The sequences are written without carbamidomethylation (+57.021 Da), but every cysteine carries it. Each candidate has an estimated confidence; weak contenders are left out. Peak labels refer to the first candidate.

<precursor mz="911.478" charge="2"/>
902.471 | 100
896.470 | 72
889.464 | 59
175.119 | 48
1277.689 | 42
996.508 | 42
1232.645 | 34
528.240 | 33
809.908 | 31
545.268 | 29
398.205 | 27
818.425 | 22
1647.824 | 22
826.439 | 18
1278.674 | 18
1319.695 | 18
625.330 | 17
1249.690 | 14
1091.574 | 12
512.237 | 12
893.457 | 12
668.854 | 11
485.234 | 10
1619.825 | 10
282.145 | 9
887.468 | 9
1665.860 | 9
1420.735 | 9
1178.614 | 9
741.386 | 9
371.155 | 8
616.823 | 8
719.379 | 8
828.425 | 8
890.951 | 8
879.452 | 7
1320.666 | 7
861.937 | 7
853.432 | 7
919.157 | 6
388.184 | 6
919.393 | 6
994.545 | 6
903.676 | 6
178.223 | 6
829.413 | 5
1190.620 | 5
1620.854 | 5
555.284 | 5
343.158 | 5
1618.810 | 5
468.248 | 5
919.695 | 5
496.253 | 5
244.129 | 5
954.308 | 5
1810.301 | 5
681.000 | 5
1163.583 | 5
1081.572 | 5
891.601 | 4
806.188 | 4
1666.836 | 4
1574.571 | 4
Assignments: y1+ = 175.12 | int(PGSE) = 371.16 | b5-H2O+ = 468.25 | y5-NH3+ = 528.24 | y5+ = 545.27 | b6-H2O+ = 555.28 | y12-NH3++ = 616.82 | y12++ = 625.33 | y13++ = 668.85 | y14++ = 719.38 | y7+ = 741.39 | y16-NH3++ = 809.91 | y16++ = 818.43 | b8+ = 826.44 | y8+ = 828.43 | y17-NH3++ = 853.43 | y17++ = 861.94 | prec-H2O++ = 902.47 | b10+ = 994.55 | y10+ = 996.51 | b11+ = 1081.57 | b12+ = 1178.61 | y12-NH3+ = 1232.65 | y12+ = 1249.69 | b13+ = 1277.69 | y13-NH3+ = 1319.70 | y14-NH3+ = 1420.74 | y16-NH3+ = 1618.81 | y16-NH3+ M+1 = 1619.83 | b17+ = 1647.82
Best candidate: VSPTTSPRPASPVPGSER
Match probability: 99%
Mods: none; Chemical formula: C77H128N24O27; Precursor neutral mass: 1820.941 Da; Residues whose order the peaks leave open: P3-T4, P7-R8, P9-A10, P14-E17

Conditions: Sample conditions: run type: standard. Fragmentation technique: HCD. Source: synthetic peptides.